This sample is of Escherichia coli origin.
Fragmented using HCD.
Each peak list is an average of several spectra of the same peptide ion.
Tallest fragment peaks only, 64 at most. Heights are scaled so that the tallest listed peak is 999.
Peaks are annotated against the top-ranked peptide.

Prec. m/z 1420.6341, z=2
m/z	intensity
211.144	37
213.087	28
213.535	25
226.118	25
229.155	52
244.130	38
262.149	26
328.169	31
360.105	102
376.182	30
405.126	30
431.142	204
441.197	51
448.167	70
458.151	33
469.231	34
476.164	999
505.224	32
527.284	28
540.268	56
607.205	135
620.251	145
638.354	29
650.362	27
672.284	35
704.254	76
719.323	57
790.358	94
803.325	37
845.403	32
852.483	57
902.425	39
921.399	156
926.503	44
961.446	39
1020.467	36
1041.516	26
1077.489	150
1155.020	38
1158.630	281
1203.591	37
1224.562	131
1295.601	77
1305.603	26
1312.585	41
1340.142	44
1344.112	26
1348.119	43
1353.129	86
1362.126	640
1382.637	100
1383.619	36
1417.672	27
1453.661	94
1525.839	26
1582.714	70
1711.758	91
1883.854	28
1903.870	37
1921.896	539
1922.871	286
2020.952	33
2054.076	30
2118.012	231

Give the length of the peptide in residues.
The peptide has 26 residues.

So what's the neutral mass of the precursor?
It comes to 2839.254 Da, via (m/z − 1.00728) × 2.

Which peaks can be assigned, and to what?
{"244.130": "y2-H2O+", "328.169": "int MPV", "376.182": "y3+", "469.231": "int PIEE", "505.224": "y4+", "540.268": "int PIEEA", "620.251": "y5+", "719.323": "y6+", "790.358": "y7+", "921.399": "y8+", "961.446": "y18++", "1020.467": "y9+", "1077.489": "y10+", "1224.562": "y11+", "1295.601": "y12+", "1382.637": "y13+", "1383.619": "y13+ iso1", "1453.661": "y14+", "1582.714": "y15+", "1711.758": "y16+", "1903.870": "y18-H2O+", "1921.896": "y18+", "1922.871": "y18+ iso1", "2020.952": "y19+", "2118.012": "y20+"}

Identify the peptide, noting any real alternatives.
C[+57.0215]TVAC[+57.0215]MPVPIEEASAFGVMAVDENDK [99%]

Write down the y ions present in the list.
y3, y4, y5, y6, y7, y8, y9, y10, y11, y12, y13, y14, y15, y16, y18, y19 and y20.